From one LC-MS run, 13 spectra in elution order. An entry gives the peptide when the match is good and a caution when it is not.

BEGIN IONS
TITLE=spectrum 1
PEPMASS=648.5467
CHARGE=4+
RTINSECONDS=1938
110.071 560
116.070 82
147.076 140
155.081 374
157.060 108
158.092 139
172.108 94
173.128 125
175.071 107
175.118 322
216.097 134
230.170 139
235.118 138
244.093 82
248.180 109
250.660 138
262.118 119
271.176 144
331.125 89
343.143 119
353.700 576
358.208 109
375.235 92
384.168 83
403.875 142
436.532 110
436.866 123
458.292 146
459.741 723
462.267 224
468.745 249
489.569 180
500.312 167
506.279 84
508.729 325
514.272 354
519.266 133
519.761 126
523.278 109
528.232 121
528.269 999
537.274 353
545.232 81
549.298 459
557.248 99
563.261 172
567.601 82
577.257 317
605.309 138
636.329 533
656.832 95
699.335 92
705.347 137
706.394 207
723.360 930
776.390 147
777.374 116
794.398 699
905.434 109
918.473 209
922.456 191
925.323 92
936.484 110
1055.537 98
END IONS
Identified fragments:
ion	m/z
y1+	175.118
y3+	375.235
y4+	462.267
y5+	549.298
y6+	636.329
y7+	723.360
y8+	794.398
y9+	922.456
b2+	500.312
b2++	250.660
b6++	508.729
b7++	577.257
b9+++	436.532
b12+++	528.232
y1-NH3+	158.092
y2-NH3+	271.176
y3-NH3+	358.208
y7-H2O+	705.347
y8-H2O+	776.390
y8-NH3+	777.374
y9-NH3+	905.434
b4-H3PO4+	706.394
b4-H3PO4++	353.700
b6-H3PO4+	918.473
b6-H3PO4++	459.741
b7-H3PO4+	1055.537
b7-H3PO4++	528.269
b9-H3PO4++	605.309
b11-H3PO4++	699.335
int SS-CO	147.076
int PG	155.081
int SS-H2O	157.060
int SS	175.071
int SQ	216.097
int HP	235.118
int PGMG	343.143
H immonium	110.071
cleaved tag	230.170
b9+++ isotope	436.866
Rank 1: (+229.16)-NRHS(+79.97)PDHPGMGSSQASSSSSLR - very strong, 99%
Mass error: +1.2 ppm
Matched intensity: 76%
From protein: Mediator of RNA polymerase II transcription subunit 19 (MED19, A0JLT2)
Residues: 223-244
Organism: Homo sapiens

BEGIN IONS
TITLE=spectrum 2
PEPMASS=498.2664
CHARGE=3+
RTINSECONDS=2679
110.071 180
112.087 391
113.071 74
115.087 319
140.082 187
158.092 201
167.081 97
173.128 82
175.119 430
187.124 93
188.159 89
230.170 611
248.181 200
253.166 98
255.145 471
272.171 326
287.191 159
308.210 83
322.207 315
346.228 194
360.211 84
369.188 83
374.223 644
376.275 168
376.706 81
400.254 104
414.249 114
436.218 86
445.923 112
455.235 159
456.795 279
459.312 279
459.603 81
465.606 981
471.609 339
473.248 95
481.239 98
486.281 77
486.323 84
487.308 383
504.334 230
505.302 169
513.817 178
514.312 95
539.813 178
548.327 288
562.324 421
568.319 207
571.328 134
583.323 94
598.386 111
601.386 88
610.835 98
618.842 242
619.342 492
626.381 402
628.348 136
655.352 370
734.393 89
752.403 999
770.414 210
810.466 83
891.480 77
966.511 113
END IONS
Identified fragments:
ion	m/z
y1+	175.119
y2+	272.171
b1+	287.191
b2+	374.223
b3+	487.308
b4++	322.207
b6++	414.249
y1-NH3+	158.092
y2-NH3+	255.145
y3-NH3+	369.188
y4-H3PO4+	455.235
y5-H3PO4+	568.319
y6-H3PO4+	655.352
y7-H3PO4+	752.403
y7-H3PO4++	376.706
b4-NH3+	626.381
b6-NH3+	810.466
b8-H3PO4++	505.302
b9-H3PO4++	562.324
a2+	346.228
a3+	459.312
precursor-H3PO4+++	465.606
R-NH3 immonium	112.087
cleaved tag	230.170
Rank 1: (+229.16)-GSIRPSIS(+79.97)NPR - very strong, 99%
Mass error: +0.8 ppm
Matched intensity: 59%
From protein: Golgin subfamily A member 1 (GOLGA1, Q92805)
Residues: 753-763
Organism: Homo sapiens

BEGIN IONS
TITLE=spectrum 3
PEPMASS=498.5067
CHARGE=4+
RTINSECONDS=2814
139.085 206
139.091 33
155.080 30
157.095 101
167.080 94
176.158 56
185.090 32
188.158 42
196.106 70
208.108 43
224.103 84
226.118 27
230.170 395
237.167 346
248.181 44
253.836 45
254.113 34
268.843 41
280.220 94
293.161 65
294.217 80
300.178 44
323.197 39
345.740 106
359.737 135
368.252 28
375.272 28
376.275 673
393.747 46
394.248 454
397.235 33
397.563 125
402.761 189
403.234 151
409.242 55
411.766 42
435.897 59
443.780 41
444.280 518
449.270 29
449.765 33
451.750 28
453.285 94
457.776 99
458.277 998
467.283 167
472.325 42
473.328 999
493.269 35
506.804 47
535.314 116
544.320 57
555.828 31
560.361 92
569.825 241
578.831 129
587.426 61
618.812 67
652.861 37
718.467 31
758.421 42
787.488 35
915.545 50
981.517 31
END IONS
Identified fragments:
ion	m/z
y1+	376.275
y2+	473.328
y2++	237.167
y3+	560.361
b1+	587.426
b1++	294.217
b2+	718.467
b2++	359.737
b3-H3PO4+	787.488
b3-H3PO4++	394.248
b4-H3PO4+	915.545
b4-H3PO4++	458.277
b5-H3PO4++	506.804
b6-H3PO4++	535.314
b7-H3PO4++	618.812
int PG	155.080
int PS-CO	157.095
int PS-H2O	167.080
int PS	185.090
int QP	226.118
cleaved tag	230.170
Rank 1: (+229.16)-K(+229.16)MS(+79.97)QPGS(+79.97)PSPK(+229.16) - strong, 90% / (+229.16)-K(+229.16)MS(+79.97)QPGSPS(+79.97)PK(+229.16) - very weak, 10%
Mass error: +0.4 ppm
Matched intensity: 58%
From protein: Chromodomain-helicase-DNA-binding protein 4 (CHD4, Q14839)
Residues: 1529-1539
Organism: Homo sapiens

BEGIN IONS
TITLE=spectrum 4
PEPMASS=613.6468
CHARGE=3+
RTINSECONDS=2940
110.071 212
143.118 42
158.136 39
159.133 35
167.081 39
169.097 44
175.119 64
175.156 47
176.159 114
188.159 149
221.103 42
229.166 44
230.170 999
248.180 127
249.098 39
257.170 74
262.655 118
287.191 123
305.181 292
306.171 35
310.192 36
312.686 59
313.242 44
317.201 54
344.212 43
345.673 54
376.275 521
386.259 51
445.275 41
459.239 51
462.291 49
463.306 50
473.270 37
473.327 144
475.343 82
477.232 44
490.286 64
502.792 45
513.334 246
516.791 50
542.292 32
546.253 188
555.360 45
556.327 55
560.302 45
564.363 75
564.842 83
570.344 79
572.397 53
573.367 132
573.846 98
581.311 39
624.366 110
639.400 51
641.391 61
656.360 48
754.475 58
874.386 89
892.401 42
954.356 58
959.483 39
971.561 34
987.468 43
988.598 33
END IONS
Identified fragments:
ion	m/z
y1+	376.275
y2+	513.334
y2++	257.170
y3+	641.391
y4+	754.475
b1+	317.201
b2+	477.232
y3-NH3+	624.366
y3-NH3++	312.686
b3-H3PO4+	546.253
b7-H3PO4+	874.386
b7-H2O+	954.356
b8-H3PO4+	987.468
H immonium	110.071
cleaved tag	230.170
Rank 1: (+229.16)-SC(+57.02)S(+79.97)PSSGIIQHK(+229.16) - strong, 90%
Mass error: +1.2 ppm
Matched intensity: 47%
From protein: Zinc finger protein 655 (ZNF655, Q8N720)
Residues: 283-294
Organism: Homo sapiens

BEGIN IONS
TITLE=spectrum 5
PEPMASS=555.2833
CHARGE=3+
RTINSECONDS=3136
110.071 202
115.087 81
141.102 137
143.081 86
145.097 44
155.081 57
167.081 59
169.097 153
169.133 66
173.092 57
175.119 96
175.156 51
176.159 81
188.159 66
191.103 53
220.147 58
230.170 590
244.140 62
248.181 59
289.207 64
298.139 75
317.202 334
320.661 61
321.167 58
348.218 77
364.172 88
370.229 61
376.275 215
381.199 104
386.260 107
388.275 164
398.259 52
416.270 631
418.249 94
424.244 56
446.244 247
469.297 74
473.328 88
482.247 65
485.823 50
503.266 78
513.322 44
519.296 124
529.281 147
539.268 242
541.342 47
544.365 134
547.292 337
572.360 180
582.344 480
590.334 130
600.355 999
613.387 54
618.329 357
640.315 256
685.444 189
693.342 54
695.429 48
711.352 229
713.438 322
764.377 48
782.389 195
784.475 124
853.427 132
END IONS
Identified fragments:
ion	m/z
y1+	175.119
b1+	317.202
b2+	416.270
b3+	513.322
b4+	600.355
b5+	713.438
b6+	784.475
y2-H3PO4+	244.140
y3-H3PO4+	381.199
y3-H3PO4++	191.103
y4-H3PO4+	482.247
y5-H3PO4+	539.268
y6-H3PO4+	640.315
y6-H3PO4++	320.661
y7-H3PO4+	711.352
y8-H3PO4+	782.389
y9-H3PO4+	853.427
b2-H2O+	398.259
b4-H2O+	582.344
b5-H2O+	695.429
a1+	289.207
a2+	388.275
a4+	572.360
a5+	685.444
int AA-CO	115.087
int AA	143.081
int AT-CO	145.097
int AT-H2O	155.081
int AT	173.092
H immonium	110.071
cleaved tag	230.170
Rank 1: (+229.16)-SVPSIAAATGTHS(+79.97)R - very strong, 98%
Mass error: -0.8 ppm
Matched intensity: 64%
From protein: Angiomotin-like protein 1 (AMOTL1, Q8IY63)
Residues: 793-806
Organism: Homo sapiens

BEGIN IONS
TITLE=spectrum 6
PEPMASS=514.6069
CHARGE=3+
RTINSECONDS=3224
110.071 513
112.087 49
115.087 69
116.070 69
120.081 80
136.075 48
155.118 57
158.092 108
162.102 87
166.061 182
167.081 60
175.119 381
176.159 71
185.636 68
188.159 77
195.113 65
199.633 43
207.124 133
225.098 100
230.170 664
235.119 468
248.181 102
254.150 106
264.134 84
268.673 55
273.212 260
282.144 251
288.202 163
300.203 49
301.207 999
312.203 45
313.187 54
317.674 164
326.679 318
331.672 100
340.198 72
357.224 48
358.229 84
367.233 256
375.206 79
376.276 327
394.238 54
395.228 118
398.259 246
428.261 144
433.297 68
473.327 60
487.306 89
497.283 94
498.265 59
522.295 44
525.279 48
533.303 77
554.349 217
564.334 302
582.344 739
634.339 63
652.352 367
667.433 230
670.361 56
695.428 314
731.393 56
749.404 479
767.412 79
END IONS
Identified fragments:
ion	m/z
y1+	175.119
y2+	288.202
b1+	301.207
b2+	398.259
b4+	582.344
b5+	695.428
y1-NH3+	158.092
y3-H3PO4+	357.224
y4-H3PO4+	428.261
y6-H3PO4+	652.352
y6-H3PO4++	326.679
y7-H3PO4+	749.404
y7-H3PO4++	375.206
b4-H2O+	564.334
a1+	273.212
a4+	554.349
a5+	667.433
int PP	195.113
int PH-CO	207.124
int HS	225.098
int PH	235.119
int PPS-H2O	264.134
int PPS	282.144
int PPSL	395.228
H immonium	110.071
R-NH3 immonium	112.087
cleaved tag	230.170
Rank 1: (+229.16)-APPSLPHSAS(+79.97)LR - strong, 95% / (+229.16)-APPSLPHS(+79.97)ASLR - very weak, 5%
Mass error: +1.5 ppm
Matched intensity: 71%
From protein: Ras GTPase-activating protein nGAP (RASAL2, Q9UJF2)
Residues: 884-895
Organism: Homo sapiens

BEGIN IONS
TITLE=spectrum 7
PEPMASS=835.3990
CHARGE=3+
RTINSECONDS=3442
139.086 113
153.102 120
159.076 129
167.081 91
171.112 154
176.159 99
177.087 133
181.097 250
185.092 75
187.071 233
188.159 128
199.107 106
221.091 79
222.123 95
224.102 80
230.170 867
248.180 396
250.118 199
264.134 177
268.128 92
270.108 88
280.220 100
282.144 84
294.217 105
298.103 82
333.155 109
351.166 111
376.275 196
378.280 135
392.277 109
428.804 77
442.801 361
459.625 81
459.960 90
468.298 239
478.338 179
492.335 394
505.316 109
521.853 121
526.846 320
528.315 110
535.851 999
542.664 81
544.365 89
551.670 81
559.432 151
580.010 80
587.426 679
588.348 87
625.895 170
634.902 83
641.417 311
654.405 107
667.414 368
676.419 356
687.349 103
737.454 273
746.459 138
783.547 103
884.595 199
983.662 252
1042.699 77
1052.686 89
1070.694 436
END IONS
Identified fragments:
ion	m/z
y2+	177.087
b1+	587.426
b1++	294.217
b3+	783.547
b3++	392.277
b4+	884.595
b4++	442.801
b5+	983.662
b5++	492.335
b6+	1070.694
b6++	535.851
b8++	634.902
y2-H2O+	159.076
b6-H2O+	1052.686
b6-H2O++	526.846
b8-H2O++	625.895
b9-H3PO4++	676.419
a1+	559.432
a6+	1042.699
int SP-H2O	167.081
int PT-CO	171.112
int PT-H2O	181.097
int SP	185.092
int EG	187.071
int PT	199.107
cleaved tag	230.170
Rank 1: (+229.16)-K(+229.16)PVTVSPTT(+79.97)PTS(+79.97)PTEGEAS - weak, 45% / (+229.16)-K(+229.16)PVTVSPTT(+79.97)PTSPT(+79.97)EGEAS - very weak, 20% / (+229.16)-K(+229.16)PVTVSPT(+79.97)TPTS(+79.97)PTEGEAS - very weak, 10% / (+229.16)-K(+229.16)PVTVSPTT(+79.97)PT(+79.97)SPTEGEAS - very weak, 5% / anything else - very weak, 20%

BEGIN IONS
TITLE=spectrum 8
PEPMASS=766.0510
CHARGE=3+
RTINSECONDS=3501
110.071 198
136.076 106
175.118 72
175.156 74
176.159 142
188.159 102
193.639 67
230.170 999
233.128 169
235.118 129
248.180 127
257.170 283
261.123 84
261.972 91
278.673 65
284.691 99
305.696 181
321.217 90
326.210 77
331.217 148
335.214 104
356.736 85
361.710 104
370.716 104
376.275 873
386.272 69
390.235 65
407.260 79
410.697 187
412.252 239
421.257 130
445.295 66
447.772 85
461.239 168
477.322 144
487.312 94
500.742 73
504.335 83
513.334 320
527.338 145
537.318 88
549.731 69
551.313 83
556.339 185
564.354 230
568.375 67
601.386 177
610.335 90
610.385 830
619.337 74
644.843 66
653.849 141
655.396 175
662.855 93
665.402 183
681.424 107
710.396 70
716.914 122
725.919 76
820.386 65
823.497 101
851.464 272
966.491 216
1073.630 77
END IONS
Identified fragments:
ion	m/z
y1+	376.275
y2+	513.334
y2++	257.170
y3+	610.385
y3++	305.696
y4+	681.424
b1+	331.217
b3-H3PO4+	556.339
b3-H3PO4++	278.673
b5-H3PO4+	820.386
b5-H3PO4++	410.697
b7-H2O++	549.731
H immonium	110.071
cleaved tag	230.170
Rank 1: (+229.16)-TRS(+79.97)PS(+79.97)PTLGESLAPHK(+229.16) - moderate, 75% / (+229.16)-TRS(+79.97)PSPTLGES(+79.97)LAPHK(+229.16) - very weak, 10% / anything else - very weak, 15%
From protein: Pleckstrin homology-like domain family B member 1 (PHLDB1, Q86UU1)
Residues: 516-531
Organism: Homo sapiens

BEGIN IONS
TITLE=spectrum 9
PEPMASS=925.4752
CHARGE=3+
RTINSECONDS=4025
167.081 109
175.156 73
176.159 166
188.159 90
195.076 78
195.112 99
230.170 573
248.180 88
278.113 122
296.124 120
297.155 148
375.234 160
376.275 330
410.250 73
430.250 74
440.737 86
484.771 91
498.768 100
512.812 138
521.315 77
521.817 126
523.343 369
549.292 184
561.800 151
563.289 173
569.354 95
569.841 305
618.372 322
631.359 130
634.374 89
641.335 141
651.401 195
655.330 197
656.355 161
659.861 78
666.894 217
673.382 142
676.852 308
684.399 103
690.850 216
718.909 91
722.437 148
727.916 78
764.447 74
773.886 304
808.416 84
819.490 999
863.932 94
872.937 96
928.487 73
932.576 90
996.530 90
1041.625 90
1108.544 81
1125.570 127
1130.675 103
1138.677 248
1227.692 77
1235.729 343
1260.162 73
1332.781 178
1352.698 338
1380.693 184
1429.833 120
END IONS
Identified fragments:
ion	m/z
y1+	376.275
y2+	523.343
y3+	651.401
y4+	722.437
y5+	819.490
y5++	410.250
y6+	932.576
y8+	1130.675
b2+	430.250
b4+	673.382
b7+	996.530
b7++	498.768
b8+	1125.570
b8++	563.289
b10++	655.330
b11+	1380.693
b11++	690.850
y3-NH3+	634.374
y11-H3PO4++	684.399
y12-H3PO4++	727.916
b4-NH3+	656.355
b8-NH3+	1108.544
b13-H3PO4++	773.886
b15-H3PO4++	872.937
a11+	1352.698
int PP	195.112
int PAQ	297.155
cleaved tag	230.170
Rank 1: (+229.16)-EASRPPEEPSAPS(+79.97)PTLPAQFK(+229.16) - very strong, 99%
Mass error: -2.0 ppm
Matched intensity: 53%
From protein: Negative elongation factor A (NELFA, Q9H3P2)
Residues: 351-371
Organism: Homo sapiens

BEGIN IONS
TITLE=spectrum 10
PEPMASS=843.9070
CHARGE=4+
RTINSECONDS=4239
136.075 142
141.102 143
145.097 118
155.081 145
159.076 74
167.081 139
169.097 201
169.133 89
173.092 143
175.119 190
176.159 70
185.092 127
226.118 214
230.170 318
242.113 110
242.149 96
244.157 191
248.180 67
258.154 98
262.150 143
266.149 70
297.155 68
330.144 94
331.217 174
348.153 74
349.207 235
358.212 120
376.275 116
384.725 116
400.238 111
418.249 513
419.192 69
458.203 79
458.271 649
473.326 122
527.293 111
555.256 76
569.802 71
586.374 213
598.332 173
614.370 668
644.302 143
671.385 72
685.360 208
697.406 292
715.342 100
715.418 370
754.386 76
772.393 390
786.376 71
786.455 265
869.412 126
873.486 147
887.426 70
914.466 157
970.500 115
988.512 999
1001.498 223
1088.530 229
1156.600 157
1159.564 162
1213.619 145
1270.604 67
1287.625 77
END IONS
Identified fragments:
ion	m/z
y1+	175.119
y2+	262.150
y4+	458.271
b1+	331.217
b2+	418.249
b4+	614.370
b5+	715.418
b6+	786.455
b7+	873.486
b8+	988.512
b10+	1156.600
b11+	1213.619
y5-H3PO4+	527.293
y6-H3PO4+	598.332
y7-H3PO4+	685.360
y8-H3PO4+	772.393
y10-H3PO4+	914.466
y11-H3PO4+	1001.498
y12-H3PO4+	1088.530
y13-H3PO4+	1159.564
y14-H3PO4+	1287.625
b2-H2O+	400.238
b5-H2O+	697.406
b8-H2O+	970.500
a4+	586.374
int PA-CO	141.102
int TA-CO	145.097
int GP	155.081
int AS	159.076
int SP-H2O	167.081
int PA	169.097
int TA	173.092
int SP	185.092
int PAG	226.118
int GPS	242.113
int LQ	242.149
int PSY-H2O	330.144
int PSY	348.153
int PSYA	419.192
Y immonium	136.075
cleaved tag	230.170
Rank 1: (+229.16)-TSPVTASDPAGPSYAAATLQASSAASSAS(+79.97)PVSR - very strong, 99%
Mass error: -2.8 ppm
Matched intensity: 80%
From protein: DNA repair protein XRCC1 (XRCC1, P18887)
Residues: 198-230
Organism: Homo sapiens

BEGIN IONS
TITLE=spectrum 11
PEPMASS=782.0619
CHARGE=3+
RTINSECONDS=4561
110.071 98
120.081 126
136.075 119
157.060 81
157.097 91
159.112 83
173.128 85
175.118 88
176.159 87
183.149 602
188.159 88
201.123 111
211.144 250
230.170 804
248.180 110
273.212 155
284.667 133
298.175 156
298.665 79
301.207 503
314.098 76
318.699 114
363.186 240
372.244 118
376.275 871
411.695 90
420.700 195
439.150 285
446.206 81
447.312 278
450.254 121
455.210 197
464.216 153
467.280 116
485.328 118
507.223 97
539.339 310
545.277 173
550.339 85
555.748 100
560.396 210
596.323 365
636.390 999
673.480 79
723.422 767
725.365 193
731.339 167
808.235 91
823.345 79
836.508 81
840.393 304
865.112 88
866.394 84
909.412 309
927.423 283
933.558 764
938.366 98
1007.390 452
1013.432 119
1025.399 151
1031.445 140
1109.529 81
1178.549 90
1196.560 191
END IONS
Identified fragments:
ion	m/z
y1+	376.275
y2+	539.339
y3+	636.390
y3++	318.699
y4+	723.422
y5+	836.508
y6+	933.558
y6++	467.280
b1+	301.207
b5+	823.345
b6+	938.366
b7+	1025.399
b4-H3PO4+	596.323
b5-H3PO4+	725.365
b6-H3PO4+	840.393
b7-H3PO4+	927.423
b7-H2O+	1007.390
a1+	273.212
int SL-CO	173.128
int PI-CO	183.149
int SL	201.123
int PI	211.144
int PIS	298.175
Y immonium	136.075
cleaved tag	230.170
Rank 1: (+229.16)-APS(+79.97)EEDSLSSVPISPYK(+229.16) - very strong, 99%
Mass error: -0.6 ppm
Matched intensity: 63%
From protein: Small ribosomal subunit protein mS40 (MRPS18B, Q9Y676)
Residues: 36-52
Organism: Homo sapiens

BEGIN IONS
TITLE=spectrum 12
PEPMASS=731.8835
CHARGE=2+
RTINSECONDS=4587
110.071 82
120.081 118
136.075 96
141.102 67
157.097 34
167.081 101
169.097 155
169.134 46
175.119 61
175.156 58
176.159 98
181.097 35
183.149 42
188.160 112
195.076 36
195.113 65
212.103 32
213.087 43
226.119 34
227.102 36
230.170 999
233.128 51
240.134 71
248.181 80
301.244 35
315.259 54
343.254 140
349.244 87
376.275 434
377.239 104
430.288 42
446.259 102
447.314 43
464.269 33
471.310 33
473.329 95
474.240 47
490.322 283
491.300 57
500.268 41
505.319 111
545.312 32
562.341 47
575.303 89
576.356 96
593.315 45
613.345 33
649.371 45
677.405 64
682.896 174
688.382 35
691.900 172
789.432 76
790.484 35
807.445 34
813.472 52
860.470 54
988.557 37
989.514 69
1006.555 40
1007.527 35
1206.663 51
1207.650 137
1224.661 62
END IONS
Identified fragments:
ion	m/z
y1+	376.275
y2+	505.319
y3+	576.356
y4+	677.405
y5+	790.484
b1+	377.239
y7-H3PO4+	988.557
b2-H3PO4+	446.259
b3-H3PO4+	575.303
b4-H3PO4+	688.382
b5-H3PO4+	789.432
b6-H3PO4+	860.470
b7-H3PO4+	989.514
a1+	349.244
precursor-H3PO4++	682.896
F immonium	120.081
cleaved tag	230.170
Rank 1: (+229.16)-FS(+79.97)ELTAEK(+229.16) - strong, 95%
Mass error: +0.2 ppm
Matched intensity: 46%
From protein: T-complex protein 1 subunit epsilon (CCT5, P48643)
Residues: 345-352
Organism: Homo sapiens

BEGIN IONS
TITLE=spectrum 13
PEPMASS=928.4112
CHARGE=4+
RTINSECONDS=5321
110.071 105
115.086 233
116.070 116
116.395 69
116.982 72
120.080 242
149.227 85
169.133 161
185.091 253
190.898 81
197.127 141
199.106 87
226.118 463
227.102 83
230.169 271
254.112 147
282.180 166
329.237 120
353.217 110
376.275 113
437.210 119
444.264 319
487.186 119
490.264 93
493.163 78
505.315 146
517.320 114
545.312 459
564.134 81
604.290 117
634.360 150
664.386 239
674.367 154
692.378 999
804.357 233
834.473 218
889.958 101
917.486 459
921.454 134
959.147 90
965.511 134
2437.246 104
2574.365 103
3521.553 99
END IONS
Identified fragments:
ion	m/z
y1+	116.070
b1+	329.237
b2+	444.264
b3+	545.312
b4+	692.378
b6+	917.486
y2-H3PO4+	185.091
b4-H2O+	674.367
a3+	517.320
a4+	664.386
int PE-CO	199.106
int PQ	226.118
int PE	227.102
int PLA	282.180
int PLAA	353.217
H immonium	110.071
F immonium	120.080
cleaved tag	230.169
Rank 1: (+229.16)-VDTFPQPLAAPQC(+57.02)HTLLAPEM(+15.99)EDNEMSC(+57.02)S(+79.97)P - weak, 45% / (+229.16)-VDTFPQPLAAPQC(+57.02)HTLLAPEM(+15.99)EDNEMS(+79.97)C(+57.02)SP - very weak, 5% / (+229.16)-VDTFPQPLAAPQC(+57.02)HT(+79.97)LLAPEMEDNEM(+15.99)SC(+57.02)SP - very weak, 5% / (+229.16)-VDTFPQPLAAPQC(+57.02)HT(+79.97)LLAPEM(+15.99)EDNEMSC(+57.02)SP - very weak, 5% / anything else - weak, 40%

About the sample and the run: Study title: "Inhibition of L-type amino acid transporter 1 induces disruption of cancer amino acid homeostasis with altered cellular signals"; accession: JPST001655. Taxonomy: Homo sapiens. The sample: material: biliary tract cancer cells; strain: KKU-213; time: 30 min; extract: Fe(III)-IMAC phosphopeptide enrichment. For digestion, trypsin was used. The instrument in this experiment was Q Exactive.